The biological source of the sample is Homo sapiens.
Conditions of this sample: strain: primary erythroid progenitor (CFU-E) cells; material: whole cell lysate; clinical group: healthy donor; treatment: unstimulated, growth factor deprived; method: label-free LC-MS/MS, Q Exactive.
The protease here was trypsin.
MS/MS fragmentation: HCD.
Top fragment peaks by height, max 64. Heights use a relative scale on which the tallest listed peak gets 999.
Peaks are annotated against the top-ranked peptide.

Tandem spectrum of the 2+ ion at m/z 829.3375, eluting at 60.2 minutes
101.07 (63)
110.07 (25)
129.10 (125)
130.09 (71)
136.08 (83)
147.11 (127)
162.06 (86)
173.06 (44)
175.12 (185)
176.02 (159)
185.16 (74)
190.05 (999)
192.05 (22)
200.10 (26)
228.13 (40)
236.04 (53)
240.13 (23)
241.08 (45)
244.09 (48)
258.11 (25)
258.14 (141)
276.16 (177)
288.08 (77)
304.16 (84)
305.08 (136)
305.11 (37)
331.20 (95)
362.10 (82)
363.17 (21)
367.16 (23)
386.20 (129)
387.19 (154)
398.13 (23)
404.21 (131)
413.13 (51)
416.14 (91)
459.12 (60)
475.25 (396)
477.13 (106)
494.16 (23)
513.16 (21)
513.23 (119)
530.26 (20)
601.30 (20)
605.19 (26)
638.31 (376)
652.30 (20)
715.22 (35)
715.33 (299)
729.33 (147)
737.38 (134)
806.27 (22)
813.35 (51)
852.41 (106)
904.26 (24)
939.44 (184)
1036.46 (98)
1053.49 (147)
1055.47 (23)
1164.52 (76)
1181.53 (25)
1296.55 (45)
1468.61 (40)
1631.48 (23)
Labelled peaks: imm Q (101.07) | y1-18 (129.10) | y1-17 (130.09) | imm Y (136.08) | y1 (147.11) | int(GD) (173.06) | int(AQ) (200.10) | int(DQ) (244.09) | int(QE) (258.11) | y2-18 (258.14) | y2 (276.16) | int(YAQ) (363.17) | y3-18 (386.20) | y3-17 (387.19) | y3 (404.21) | y4 (475.25) | y5 (638.31) | y6 (737.38) | b7 (806.27) | y7 (852.41) | y8 (939.44) | y9-17 (1036.46) | y9 (1053.49) | y10-17 (1164.52) | y10 (1181.53)
Potential peptides:
1. [Carbamyl]-M[Oxidation]NGDQNSDVYAQEK (confidence 90%)
Mods: carbamylation on the N-terminus and oxidation on M1; Explained intensity: 45%; Protein: Farnesyl pyrophosphate synthase (FDPS, P14324); Species: Homo sapiens